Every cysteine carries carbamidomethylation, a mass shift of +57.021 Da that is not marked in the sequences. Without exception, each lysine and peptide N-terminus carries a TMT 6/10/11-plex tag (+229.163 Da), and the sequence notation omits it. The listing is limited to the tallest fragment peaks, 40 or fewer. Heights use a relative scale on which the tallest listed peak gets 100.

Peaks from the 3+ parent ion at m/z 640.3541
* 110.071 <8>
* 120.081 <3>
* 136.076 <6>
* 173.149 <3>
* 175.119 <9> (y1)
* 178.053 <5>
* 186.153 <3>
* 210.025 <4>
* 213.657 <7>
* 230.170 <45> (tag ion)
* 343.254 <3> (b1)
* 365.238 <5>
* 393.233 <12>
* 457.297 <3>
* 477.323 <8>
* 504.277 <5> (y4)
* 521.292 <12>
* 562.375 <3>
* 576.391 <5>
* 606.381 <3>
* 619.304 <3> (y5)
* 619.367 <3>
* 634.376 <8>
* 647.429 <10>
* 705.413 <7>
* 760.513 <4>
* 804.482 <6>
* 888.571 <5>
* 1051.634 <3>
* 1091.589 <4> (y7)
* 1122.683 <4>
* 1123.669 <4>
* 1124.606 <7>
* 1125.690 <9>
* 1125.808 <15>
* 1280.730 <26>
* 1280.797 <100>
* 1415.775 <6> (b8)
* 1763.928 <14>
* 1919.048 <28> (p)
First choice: IQELDKDDESLR, highly likely
Backbone bonds with an ion: 5 of 11
Protein match: Rho GDP-dissociation inhibitor 1 (ARHGDIA, P52565)
Location: 38-49
Organism: Homo sapiens
Termini: one end was not made by the enzyme
Order not fixed by the main ion series: Q2-D5, K6-D7, E9-L11

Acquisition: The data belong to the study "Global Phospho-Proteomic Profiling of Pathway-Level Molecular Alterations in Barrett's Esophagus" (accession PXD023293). Organism: Homo sapiens. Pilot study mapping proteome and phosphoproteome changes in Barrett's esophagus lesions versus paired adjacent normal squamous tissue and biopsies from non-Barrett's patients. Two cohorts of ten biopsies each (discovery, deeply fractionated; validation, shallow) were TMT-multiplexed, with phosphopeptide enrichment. Experimental condition: material: esophageal biopsy; multiplexed: Barrett's esophagus, paired adjacent normal and non-Barrett's control biopsies. Digestion: trypsin. The mass spectrometer used for acquisition was Q Exactive HF-X. Charge deconvolution was applied to those fragments whose charge was readable.